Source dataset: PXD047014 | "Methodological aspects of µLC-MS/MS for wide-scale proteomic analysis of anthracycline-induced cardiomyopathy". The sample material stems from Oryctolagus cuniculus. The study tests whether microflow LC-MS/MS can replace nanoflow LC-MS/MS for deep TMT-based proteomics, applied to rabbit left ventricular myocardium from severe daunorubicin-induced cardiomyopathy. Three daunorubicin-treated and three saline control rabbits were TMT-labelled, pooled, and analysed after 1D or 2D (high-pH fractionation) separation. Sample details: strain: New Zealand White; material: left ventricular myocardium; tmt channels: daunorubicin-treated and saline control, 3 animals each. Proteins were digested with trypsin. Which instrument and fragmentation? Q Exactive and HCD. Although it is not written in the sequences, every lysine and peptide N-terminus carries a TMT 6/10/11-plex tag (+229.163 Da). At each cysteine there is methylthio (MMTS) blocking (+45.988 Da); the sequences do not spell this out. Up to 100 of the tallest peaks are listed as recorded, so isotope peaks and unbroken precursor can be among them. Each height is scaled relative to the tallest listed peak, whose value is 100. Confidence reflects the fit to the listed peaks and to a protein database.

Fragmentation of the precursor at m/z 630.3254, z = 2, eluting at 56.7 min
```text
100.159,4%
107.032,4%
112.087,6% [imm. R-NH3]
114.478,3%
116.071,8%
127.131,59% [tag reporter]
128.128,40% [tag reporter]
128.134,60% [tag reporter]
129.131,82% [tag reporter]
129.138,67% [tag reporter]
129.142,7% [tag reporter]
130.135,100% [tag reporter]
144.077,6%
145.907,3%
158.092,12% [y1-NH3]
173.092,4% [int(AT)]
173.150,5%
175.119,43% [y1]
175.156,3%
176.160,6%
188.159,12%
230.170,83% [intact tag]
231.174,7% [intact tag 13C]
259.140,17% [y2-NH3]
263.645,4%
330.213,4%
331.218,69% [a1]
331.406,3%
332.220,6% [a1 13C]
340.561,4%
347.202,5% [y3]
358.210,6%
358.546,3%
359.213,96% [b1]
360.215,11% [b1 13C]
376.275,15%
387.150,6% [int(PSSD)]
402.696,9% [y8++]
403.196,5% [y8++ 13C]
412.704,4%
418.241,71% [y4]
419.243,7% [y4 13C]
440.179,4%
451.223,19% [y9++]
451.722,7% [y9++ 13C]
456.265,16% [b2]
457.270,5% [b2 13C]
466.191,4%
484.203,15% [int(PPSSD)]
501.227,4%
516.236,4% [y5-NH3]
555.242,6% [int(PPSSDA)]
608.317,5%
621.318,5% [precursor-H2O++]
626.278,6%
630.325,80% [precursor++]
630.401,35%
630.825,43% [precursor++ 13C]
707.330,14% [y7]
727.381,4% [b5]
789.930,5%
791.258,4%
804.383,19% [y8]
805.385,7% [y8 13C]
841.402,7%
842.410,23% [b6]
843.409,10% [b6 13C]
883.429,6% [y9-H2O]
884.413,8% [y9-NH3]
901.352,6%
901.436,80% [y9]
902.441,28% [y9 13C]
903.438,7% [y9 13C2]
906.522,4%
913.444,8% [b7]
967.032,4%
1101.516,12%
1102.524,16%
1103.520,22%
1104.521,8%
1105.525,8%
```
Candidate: EPPSSDAATR (prob. 0.99)
Modified residues: only the fixed ones; Elemental formula: C49[13C]4H87N14[15N]O20; Calculated monoisotopic mass: 1258.6356 Da; Precursor mass error: +0.5 ppm; Matched intensity: 84%; Bonds covered: 7 of 9; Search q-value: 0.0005; Measured neutral mass: 1258.636 Da